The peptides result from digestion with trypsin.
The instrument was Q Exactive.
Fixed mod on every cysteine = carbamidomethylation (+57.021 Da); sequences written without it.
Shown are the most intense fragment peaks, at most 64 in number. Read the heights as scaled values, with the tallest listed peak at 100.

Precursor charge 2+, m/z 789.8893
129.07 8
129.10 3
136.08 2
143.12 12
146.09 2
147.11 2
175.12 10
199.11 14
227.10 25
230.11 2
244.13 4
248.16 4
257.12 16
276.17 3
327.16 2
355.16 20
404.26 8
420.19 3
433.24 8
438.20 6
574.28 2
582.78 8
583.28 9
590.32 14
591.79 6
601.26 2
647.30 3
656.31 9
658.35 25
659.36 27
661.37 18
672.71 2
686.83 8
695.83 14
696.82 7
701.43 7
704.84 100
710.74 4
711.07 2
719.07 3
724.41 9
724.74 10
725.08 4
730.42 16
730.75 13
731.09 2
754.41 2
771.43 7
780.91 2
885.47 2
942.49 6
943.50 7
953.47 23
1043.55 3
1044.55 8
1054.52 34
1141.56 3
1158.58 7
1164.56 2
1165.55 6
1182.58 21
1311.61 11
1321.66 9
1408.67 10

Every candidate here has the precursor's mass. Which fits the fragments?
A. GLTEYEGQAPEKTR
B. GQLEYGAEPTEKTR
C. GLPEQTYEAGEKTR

C

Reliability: 99%
Identified fragments:
mz,ion
704.84,y12^2+
1054.52,y9
227.10,int PE
953.47,y8
1182.58,y10
355.16,int PEQ
661.37,y6
695.83,y12-H2O^2+
199.11,int PE-CO
590.32,y5
143.12,a2
1311.61,y11
1408.67,y12
175.12,y1
656.31,y11^2+
583.28,y10-NH3^2+
582.78,y10-H2O^2+
404.26,y3
591.79,y10^2+
1165.55,y10-NH3
647.30,y11-H2O^2+
276.17,y2
136.08,Imm-Y
1164.56,y10-H2O
230.11,int QT
Apparently also in the isolation window: GAQYNTGNLPQGQTK, 2+, precursor 788.89. Ions: b2 129.07, y1 147.11, y2 248.16, b3 257.12, b4 420.19, y4 433.24, y6 658.35, y10 1043.55